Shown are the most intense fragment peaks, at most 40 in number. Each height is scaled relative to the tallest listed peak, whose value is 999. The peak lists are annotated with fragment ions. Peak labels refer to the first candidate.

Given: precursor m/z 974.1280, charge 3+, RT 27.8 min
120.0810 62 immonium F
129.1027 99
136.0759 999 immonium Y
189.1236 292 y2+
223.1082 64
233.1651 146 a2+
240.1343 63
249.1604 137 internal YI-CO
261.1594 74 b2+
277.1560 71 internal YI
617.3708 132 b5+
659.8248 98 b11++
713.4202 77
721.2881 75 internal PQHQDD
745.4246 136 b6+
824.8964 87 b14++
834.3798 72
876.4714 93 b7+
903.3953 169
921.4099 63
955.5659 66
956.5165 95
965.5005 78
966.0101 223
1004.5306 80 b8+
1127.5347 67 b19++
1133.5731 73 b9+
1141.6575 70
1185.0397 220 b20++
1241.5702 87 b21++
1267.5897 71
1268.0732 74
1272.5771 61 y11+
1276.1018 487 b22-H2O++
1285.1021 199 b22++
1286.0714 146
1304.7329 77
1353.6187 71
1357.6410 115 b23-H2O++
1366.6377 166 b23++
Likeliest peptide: FIEKVQMQEQGMQAPQHQDDLSYIG - 99%
Modifications: none | Calculated monoisotopic mass: 2919.3531 Da | Error: +3.1 ppm | Matched intensity: 71% | Bonds covered: 13 of 24 | Protein: Proteasome assembly chaperone family protein (MMP1611, Q6LWU3) | Position in protein: 226-250 | Protein's organism: Methanococcus maripaludis

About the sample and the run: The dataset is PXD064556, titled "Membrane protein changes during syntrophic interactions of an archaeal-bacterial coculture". Organisms in this study: Nitratidesulfovibrio vulgaris str. Hildenborough and Methanococcus maripaludis S2. Conditions of this sample: treatment: monoculture; material: whole cells; medium: CCMA medium, anaerobic, 37 °C; time: stationary phase. The peptides come from proteins digested with trypsin. The fragmentation method was HCD, and the measurements were made on Orbitrap Exploris 480.